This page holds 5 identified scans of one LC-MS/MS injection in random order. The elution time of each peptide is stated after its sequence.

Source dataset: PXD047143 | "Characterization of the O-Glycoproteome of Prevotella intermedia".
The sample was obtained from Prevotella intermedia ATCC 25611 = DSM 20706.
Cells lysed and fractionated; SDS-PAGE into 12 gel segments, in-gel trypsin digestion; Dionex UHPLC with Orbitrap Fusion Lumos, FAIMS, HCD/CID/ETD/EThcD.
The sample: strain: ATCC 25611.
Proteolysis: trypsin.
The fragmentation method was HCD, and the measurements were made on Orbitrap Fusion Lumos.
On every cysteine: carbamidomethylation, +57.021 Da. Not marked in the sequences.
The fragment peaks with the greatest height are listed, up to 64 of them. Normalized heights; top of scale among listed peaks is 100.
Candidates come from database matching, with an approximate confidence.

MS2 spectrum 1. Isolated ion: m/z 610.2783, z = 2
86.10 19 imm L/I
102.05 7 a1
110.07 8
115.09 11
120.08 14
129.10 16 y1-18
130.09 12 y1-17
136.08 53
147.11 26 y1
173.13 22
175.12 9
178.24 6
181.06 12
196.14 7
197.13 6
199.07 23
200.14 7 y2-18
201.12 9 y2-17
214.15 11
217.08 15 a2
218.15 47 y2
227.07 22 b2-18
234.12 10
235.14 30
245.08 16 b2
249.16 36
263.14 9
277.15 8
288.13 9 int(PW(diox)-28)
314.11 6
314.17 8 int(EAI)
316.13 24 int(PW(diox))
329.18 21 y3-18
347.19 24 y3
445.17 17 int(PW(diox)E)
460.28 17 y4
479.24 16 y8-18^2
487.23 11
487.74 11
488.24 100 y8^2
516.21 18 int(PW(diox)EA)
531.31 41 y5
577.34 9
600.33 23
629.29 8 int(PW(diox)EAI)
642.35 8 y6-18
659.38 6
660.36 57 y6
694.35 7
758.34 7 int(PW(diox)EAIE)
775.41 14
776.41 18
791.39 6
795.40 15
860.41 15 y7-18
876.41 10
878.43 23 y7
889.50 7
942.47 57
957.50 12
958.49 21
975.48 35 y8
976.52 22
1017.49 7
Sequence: EDPW(diox)EAIEAK
Probability correct: 90%
RT (min): 39.7

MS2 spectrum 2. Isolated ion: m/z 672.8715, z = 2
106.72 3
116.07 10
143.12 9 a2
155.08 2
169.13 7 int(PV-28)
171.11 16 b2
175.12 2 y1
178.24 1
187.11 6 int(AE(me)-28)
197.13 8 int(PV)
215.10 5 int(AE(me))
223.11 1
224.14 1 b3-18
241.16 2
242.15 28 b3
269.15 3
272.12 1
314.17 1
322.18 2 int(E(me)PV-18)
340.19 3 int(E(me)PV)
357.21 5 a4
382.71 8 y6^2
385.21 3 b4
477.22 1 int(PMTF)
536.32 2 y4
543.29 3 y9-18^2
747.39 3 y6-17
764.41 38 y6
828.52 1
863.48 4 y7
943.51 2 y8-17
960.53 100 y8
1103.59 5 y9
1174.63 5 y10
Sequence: GIAE(me)PVPMTFIR
Probability correct: 90%
RT (min): 47.5

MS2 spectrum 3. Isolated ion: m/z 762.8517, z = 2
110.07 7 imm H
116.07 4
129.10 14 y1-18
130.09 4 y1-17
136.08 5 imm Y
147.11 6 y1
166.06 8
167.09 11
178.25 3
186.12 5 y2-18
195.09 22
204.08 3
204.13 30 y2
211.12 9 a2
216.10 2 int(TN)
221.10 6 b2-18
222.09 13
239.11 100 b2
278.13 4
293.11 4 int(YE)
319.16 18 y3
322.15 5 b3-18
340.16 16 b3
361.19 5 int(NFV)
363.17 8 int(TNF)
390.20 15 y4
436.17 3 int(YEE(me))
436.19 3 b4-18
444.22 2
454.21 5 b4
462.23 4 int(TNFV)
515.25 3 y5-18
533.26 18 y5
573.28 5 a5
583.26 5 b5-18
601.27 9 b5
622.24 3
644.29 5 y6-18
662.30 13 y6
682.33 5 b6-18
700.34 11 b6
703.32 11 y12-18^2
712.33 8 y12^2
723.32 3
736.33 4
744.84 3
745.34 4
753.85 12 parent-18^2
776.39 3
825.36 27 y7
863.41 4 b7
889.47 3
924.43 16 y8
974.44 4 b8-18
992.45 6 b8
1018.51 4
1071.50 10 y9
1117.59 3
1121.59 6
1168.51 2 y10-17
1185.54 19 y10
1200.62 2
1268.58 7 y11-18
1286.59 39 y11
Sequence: THTNFVYEE(me)ADGK
Probability correct: 90%
RT (min): 27.6

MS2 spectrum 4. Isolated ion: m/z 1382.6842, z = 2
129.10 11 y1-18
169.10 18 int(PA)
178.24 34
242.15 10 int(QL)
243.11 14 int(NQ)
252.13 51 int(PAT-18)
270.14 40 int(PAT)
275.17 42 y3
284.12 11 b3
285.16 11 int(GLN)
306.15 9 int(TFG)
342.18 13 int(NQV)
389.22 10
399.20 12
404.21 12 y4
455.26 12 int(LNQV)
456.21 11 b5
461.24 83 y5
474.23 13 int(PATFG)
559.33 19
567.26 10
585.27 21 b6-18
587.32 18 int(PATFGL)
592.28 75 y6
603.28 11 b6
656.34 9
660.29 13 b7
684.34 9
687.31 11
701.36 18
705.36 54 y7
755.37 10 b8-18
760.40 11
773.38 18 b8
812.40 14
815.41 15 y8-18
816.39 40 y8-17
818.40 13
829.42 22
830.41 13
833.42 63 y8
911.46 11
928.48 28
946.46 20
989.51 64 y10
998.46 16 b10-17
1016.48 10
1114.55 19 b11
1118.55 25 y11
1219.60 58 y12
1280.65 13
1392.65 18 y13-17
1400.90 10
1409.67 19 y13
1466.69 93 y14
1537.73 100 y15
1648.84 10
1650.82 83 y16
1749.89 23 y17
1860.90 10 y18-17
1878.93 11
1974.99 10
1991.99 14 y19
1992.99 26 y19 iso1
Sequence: GEPATFGLNQVIAGW(kyn)TEGVQLMGEGAK
Probability correct: 90%
RT (min): 59.7

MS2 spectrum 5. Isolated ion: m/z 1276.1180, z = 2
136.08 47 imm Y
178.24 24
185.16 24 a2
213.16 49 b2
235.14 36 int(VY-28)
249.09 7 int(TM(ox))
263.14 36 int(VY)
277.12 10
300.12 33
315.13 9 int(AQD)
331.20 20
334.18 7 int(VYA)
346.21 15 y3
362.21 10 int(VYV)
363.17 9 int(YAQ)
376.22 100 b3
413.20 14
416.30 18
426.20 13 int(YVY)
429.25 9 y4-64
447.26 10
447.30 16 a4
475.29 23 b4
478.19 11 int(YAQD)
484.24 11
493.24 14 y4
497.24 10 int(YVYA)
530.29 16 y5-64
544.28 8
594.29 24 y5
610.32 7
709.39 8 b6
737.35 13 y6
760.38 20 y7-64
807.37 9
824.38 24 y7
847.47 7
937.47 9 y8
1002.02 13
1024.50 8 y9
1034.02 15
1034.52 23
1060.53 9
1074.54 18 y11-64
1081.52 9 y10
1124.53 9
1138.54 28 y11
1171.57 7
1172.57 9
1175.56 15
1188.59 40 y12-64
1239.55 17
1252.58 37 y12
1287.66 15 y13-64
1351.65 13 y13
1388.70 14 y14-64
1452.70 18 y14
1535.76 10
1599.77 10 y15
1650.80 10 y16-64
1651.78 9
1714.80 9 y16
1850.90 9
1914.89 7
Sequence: LVYVYAQDFTVNGGSLSE(me)TM(ox)AQK
Probability correct: 90%
RT (min): 46.3